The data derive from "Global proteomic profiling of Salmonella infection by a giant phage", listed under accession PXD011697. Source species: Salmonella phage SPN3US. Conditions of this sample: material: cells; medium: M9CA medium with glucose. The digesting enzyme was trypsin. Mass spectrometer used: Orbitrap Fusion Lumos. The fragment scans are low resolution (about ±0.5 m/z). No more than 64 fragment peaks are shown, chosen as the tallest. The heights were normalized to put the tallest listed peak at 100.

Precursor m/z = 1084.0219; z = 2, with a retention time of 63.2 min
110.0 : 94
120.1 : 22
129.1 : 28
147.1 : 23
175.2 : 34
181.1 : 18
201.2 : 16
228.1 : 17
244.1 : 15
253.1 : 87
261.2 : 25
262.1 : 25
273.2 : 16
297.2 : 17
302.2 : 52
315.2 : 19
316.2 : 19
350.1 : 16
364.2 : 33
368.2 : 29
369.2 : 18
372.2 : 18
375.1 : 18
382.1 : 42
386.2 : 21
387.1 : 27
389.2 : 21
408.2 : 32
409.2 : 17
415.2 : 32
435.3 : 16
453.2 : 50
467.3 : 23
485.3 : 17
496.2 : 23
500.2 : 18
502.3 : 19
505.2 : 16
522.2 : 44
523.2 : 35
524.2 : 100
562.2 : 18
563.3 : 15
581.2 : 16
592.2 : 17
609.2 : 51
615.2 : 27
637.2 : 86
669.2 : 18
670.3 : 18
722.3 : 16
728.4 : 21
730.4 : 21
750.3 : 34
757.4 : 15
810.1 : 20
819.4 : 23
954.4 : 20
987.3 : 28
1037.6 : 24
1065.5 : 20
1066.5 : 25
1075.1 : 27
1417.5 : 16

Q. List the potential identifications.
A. HDEAAILSVEDTC[+57.0215]SHLELK
Confidence: 0.99

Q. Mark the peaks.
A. y1-H2O = 129.1, y1 = 147.1, b2 = 253.1, b3-H2O = 364.2, y3-NH3 = 372.2, b3 = 382.1, y3 = 389.2, b4 = 453.2, y4-NH3 = 485.3, a5 = 496.2, y4 = 502.3, b5 = 524.2, a6 = 609.2, b6 = 637.2, a7 = 722.3, b7 = 750.3, b8-H2O = 819.4, b17^2+ = 954.4, y8 = 987.3, b10 = 1065.5, precursor-H2O^2+ = 1075.1, y12 = 1417.5

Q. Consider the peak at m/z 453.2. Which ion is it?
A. m/z 453.2 is identified as b4, representing the first 4 residues (HDEA), charge 1+.

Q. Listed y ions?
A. y1, y3, y4, y8 and y12.

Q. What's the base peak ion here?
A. The peak at m/z 524.2 is assigned to b5, which represents the first 5 residues (HDEAA), charge 1+.